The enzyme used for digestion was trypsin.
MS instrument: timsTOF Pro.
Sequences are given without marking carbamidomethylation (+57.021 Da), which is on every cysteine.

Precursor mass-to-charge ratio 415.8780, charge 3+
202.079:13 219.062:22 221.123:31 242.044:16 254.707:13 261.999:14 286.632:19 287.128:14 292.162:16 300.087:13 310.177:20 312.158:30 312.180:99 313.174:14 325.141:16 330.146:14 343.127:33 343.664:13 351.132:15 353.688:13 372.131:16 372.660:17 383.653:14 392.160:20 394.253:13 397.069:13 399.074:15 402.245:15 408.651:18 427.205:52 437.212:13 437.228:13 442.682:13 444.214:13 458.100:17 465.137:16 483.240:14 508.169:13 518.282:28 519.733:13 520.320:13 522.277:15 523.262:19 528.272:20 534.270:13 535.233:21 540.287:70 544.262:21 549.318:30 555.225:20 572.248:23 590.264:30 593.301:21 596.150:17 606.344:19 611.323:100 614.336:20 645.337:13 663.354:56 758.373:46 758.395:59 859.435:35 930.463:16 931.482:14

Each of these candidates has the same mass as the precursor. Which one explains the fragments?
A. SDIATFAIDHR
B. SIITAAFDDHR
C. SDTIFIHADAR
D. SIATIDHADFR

A, that is, SDIATFAIDHR.

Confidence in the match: firm, 99%
Identified fragments: 312.180 is y2, 427.205 is y3, 540.287 is y4, 611.323 is y5, 758.395 is y6, 859.435 is y7, 930.463 is y8, 522.277 is y9++, 523.262 is y4-NH3, 437.212 is AIDH internal